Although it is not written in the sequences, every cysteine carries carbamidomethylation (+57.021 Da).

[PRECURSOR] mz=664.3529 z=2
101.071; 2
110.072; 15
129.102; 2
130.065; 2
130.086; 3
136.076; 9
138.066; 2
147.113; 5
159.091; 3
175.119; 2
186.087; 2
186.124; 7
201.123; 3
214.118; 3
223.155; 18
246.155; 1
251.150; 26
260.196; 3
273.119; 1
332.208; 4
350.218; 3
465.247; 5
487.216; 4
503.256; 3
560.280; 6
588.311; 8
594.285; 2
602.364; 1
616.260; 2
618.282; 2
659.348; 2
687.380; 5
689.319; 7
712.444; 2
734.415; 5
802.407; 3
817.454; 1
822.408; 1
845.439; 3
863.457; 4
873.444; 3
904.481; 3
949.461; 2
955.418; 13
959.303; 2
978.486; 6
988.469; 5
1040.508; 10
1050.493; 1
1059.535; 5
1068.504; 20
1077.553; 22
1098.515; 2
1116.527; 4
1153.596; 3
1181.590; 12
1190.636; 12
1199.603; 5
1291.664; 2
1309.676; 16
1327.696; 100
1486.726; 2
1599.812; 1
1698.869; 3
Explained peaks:
175.119  y1
588.311  y4
978.486  y8
1077.553  y9
1190.636  y10
251.150  b2
350.218  b3
1153.596  b10
1059.535  y9-H2O
332.208  b3-H2O
223.155  a2
1327.696  parent
101.071  immonium Q
110.072  immonium H
Candidate: HIVM(ox)AATREQR
Reliability: 0.90
Modifications: oxidation on M4
Theoretical neutral mass: 1326.6827 Da
Precursor mass error: +6.5 ppm
Share of listed intensity explained: 52%
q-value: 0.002
Residues whose order the peaks leave open: M4-T7, R8-Q10

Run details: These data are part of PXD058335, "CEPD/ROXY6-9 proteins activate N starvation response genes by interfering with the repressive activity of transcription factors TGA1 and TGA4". The sample comes from Arabidopsis thaliana. Conditions of this sample: strain: Col-0; material: root; treatment: biotin 150 µM, 1 h; extract: streptavidin pull-down of biotinylated proteins. Digested with trypsin. Instrument for these spectra: Q Exactive HF. Multiply charged fragments may be listed at their singly charged m/z, since the data were charge-deconvoluted.